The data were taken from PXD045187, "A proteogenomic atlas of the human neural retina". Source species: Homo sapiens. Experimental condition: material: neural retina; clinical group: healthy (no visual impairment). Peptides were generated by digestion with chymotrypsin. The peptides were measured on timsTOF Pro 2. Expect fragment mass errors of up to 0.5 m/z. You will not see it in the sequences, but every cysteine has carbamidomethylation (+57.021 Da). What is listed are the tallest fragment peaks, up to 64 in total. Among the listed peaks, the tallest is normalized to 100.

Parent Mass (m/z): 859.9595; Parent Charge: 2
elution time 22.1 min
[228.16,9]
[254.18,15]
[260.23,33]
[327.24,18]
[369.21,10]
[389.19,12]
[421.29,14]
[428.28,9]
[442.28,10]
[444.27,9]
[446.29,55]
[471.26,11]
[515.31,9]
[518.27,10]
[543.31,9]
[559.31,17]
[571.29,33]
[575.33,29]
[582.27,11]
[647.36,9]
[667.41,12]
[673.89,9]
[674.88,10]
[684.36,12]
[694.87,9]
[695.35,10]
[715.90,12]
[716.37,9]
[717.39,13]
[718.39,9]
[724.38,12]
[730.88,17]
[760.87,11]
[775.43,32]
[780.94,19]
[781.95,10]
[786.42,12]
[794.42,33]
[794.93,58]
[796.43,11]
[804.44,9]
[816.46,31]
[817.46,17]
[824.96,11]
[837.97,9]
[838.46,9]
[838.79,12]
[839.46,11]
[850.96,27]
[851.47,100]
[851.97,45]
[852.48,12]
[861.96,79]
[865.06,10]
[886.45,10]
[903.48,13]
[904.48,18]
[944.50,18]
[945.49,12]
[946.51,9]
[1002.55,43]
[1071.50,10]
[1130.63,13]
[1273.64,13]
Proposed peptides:
  ASLTSEKVQSLEGEKL | 99%
Chemical formula: C73H127N19O28
Explained intensity: 43%
Bond coverage: 12 of 15
Protein match: Microtubule-associated protein 1B (MAP1B, P46821)
Position in protein: 1763-1778
Organism: Homo sapiens
Precursor neutral mass: 1717.904 Da
Order not fixed by the main ion series: A1-S2, S5-E6, S10-L11
Fragment annotation: 254.18 (b3-H2O), 260.23 (y2), 389.19 (y3), 428.28 (y4-H2O), 442.28 (b5-H2O), 446.29 (y4), 571.29 (b6-H2O), 575.33 (y5), 673.89 (y12++), 717.39 (b7), 724.38 (y13++), 775.43 (y7), 780.94 (y14++), 794.42 (b15++), 816.46 (b8), 817.46 (b8 isotope), 850.96 (parent-H2O++), 886.45 (y8-NH3), 903.48 (y8), 944.50 (b9), 945.49 (b9 isotope), 1002.55 (y9), 1130.63 (y10), 1273.64 (b12)